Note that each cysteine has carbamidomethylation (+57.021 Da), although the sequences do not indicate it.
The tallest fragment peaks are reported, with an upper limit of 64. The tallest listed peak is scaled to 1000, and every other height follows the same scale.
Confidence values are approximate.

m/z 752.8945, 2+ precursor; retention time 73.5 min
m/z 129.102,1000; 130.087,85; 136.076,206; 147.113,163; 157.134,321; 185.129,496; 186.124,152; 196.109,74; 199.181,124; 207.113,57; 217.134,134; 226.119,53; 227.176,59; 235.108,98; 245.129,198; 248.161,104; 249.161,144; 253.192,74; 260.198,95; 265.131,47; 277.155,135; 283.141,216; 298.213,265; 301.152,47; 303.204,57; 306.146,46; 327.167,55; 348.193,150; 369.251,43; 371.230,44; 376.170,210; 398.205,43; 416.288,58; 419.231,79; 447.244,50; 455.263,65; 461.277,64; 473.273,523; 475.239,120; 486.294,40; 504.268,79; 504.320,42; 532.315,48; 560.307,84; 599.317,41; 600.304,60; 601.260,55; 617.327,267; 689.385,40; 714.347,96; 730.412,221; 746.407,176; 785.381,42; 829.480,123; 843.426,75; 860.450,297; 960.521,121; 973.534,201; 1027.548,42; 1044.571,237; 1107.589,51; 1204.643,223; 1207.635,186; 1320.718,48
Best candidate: DGKPFMVLGSPGATK (99%)
Molecular formula: C67H109N17O20S
Monoisotopic mass: 1503.7755 Da
Explained intensity: 44%
Source protein: Glutathione hydrolase proenzyme (ggt, D5REI2)
Taxon: Fusobacterium nucleatum
Ion assignments:
129.102: y1-H2O
473.273: y5
617.327: y7
1204.643: y12
730.412: y8
283.141: b3-H2O
376.170: internal-PFM
147.113: y1
829.480: y9
960.521: y10
475.239: internal-PFMV
248.161: y2
130.087: y1-NH3
560.307: y6
455.263: y5-H2O
600.304: y7-NH3
327.167: internal-PGAT
226.119: internal-PGA
1107.589: y11
301.152: b3
398.205: b4
599.317: y7-H2O
Probably mixed in: ALLYAINGGKDELK (2+, m/z 752.92): b2 185.129, y2 260.198, b3 298.213, b4 461.277, y4 504.268, b5 532.315, y6 689.385, y7 746.407, y8 860.450, y9 973.534, y10 1044.571, y11 1207.635, y12 1320.718

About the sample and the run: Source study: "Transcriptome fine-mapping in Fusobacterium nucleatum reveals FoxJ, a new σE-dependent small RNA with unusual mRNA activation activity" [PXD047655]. The material is from Fusobacterium nucleatum subsp. nucleatum ATCC 23726. Experimental condition: strain: ATCC 23726; material: cells; genome: NZ_CP028109.1. Proteolysis was carried out with trypsin. Setup: Orbitrap Fusion, HCD.